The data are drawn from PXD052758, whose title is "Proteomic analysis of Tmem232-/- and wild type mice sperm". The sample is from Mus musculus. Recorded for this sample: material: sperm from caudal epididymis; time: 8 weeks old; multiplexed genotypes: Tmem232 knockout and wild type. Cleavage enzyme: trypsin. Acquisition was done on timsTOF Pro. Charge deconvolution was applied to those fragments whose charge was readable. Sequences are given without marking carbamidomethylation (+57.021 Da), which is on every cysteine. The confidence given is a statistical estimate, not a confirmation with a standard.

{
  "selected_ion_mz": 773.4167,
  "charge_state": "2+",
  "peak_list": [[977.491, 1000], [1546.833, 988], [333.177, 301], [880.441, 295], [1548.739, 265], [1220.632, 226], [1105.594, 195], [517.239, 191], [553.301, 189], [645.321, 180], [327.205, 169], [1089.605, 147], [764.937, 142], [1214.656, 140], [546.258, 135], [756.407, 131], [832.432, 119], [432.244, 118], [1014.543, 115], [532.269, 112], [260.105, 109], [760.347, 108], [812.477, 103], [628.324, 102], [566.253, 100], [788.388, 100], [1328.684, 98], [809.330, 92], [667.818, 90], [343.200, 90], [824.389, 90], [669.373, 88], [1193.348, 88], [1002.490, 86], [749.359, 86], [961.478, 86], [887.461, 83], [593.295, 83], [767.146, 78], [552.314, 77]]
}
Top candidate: GVAVNKPAEFTVDAK - firm
Matched intensity: 39%; Bond coverage: 7 of 14; From protein: Filamin-A (Flna, Q8BTM8); Position in protein: 686-700; Neutral mass: 1544.819 Da; Peptide ends: one end was not made by the enzyme; Residues the ladder does not order: G1-V4, A8-T11, A14-K15
Fragment ions:
y9	977.491
y3	333.177
y8	880.441
y10	1105.594
y10^2	553.301
int PAEFTV	645.321
b4	327.205
int PAEFT	546.258
y4	432.244
b13	1328.684
b6-NH3	552.314